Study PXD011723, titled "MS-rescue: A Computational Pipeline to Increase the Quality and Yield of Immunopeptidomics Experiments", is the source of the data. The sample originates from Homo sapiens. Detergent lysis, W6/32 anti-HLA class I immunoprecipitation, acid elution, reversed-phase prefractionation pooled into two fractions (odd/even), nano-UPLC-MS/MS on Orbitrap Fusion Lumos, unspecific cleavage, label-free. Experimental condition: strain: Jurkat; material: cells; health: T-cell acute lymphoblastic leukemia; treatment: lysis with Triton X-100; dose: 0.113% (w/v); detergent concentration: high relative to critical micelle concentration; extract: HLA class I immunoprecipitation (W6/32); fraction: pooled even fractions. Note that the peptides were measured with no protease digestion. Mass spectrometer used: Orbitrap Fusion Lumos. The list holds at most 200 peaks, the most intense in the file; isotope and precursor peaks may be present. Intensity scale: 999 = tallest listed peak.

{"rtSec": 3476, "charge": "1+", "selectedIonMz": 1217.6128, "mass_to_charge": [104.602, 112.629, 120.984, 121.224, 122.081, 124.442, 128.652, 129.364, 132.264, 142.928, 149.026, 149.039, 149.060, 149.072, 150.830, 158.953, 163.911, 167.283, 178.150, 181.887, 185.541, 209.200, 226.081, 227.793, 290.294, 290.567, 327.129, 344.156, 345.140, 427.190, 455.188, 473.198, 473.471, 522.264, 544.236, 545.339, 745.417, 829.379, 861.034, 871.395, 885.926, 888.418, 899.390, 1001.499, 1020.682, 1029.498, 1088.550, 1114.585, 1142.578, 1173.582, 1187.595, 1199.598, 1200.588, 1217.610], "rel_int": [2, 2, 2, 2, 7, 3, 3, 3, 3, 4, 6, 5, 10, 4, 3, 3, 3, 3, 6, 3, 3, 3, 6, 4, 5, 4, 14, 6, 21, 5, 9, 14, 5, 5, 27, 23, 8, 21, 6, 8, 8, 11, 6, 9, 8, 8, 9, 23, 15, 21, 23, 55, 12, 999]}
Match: (ac)-SNTQAERSIIG
Est. probability: 99%
Modified residues: acetylation on the N-terminus
Chemical formula: C49H84N16O20
Calculated monoisotopic mass: 1216.6048 Da
Mass error: +0.6 ppm
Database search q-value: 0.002
Identified fragments: int NTQ at 344.156; b3 at 345.140; b4 at 473.198; b5 at 544.236; y5 at 545.339; y7 at 745.417; b7 at 829.379; b8-NH3 at 899.390; a9 at 1001.499; b9 at 1029.498; a10 at 1114.585; b10 at 1142.578; parent-H2O at 1199.598; parent at 1217.610